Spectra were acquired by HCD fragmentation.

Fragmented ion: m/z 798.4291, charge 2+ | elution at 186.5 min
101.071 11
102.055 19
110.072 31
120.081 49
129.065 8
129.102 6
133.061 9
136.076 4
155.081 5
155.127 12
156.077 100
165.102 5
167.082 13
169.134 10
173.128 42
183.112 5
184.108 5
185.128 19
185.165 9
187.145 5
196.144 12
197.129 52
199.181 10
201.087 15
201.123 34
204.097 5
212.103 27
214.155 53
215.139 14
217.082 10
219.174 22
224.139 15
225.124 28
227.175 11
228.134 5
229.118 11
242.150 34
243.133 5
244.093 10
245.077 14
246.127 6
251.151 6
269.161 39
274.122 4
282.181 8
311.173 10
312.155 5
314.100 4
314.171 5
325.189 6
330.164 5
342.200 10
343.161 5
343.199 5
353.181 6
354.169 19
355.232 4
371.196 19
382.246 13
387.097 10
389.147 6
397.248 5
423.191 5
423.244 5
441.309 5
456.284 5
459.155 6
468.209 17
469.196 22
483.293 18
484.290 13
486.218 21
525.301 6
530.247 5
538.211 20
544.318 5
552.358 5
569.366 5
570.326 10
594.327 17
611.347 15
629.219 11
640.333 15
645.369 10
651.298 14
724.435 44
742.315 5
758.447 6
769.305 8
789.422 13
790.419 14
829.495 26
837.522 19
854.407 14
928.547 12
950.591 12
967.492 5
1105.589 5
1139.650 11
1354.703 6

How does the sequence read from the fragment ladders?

Precursor m/z 798.4291 at 2+ works out to 1594.844 Da neutral mass.

The y series is read from the C-terminus and starts from water plus a proton (19.018):
y1 156.077: +137.059 = H
y2 269.161: +113.084 = L/I
y3 382.246: +113.085 = L/I
y4 483.293: +101.047 = T
y5 611.347: +128.054 = Q
y6 724.435: +113.088 = L/I
y7 837.522: +113.087 = L/I
y8 950.591: +113.069 = L/I
y(n) 1354.703: +404.112 = a gap that this step does not resolve
Beyond the last y ion, up to the whole peptide (MH+): 241.15 = a gap consistent with L/I + Q

From the N-terminus, the b series, with one proton (1.007) as its origin:
b2 242.150: +241.143 = a gap consistent with L/I + Q
b3 371.196: +129.046 = E
b4 486.218: +115.022 = D

Given the precursor mass, the b ion at 486.218 and the y ion at 950.591 break bonds that are 160.05 apart: C(+57.02)

What the steps support is [241.143 Da]EDC[+57.0215]LLLQTLLH; they leave the rest open. Leu and Ile weigh the same, so both are written L.

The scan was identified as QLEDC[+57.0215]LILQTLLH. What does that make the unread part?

Gap 241.143 -> QL (241.143)
Calculated mass 1594.839 Da; observed 1594.844 Da.

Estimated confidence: 0.99
Peak annotations: a1 at 101.071, imm(E) at 102.055, imm(H) at 110.072, y1 at 156.077, internal TL-CO at 187.145, internal TL-H2O at 197.129, internal LI-CO at 199.181, a2 at 214.155, internal TL at 215.139, internal ED-CO at 217.082, b2-H2O at 224.139, b2-NH3 at 225.124, internal LI at 227.175, b2 at 242.150, internal LE at 243.133, internal ED at 245.077, internal C[+57.0215]L-CO at 246.127, y2-H2O at 251.151, y2 at 269.161, internal C[+57.0215]L at 274.122, a3 at 343.199, b3-H2O at 353.181, b3-NH3 at 354.169, internal ILQ at 355.232, b3 at 371.196, y3 at 382.246, internal DC[+57.0215]L at 389.147, internal ILQT at 456.284, b4-H2O at 468.209, b4-NH3 at 469.196, y4 at 483.293, b4 at 486.218, y5-NH3 at 594.327, y5 at 611.347, b5-NH3 at 629.219, y6 at 724.435, b6-NH3 at 742.315, precursor-H2O 2+ at 789.422, y7 at 837.522, b7-H2O at 854.407, y8 at 950.591, b8-H2O at 967.492, y11 at 1354.703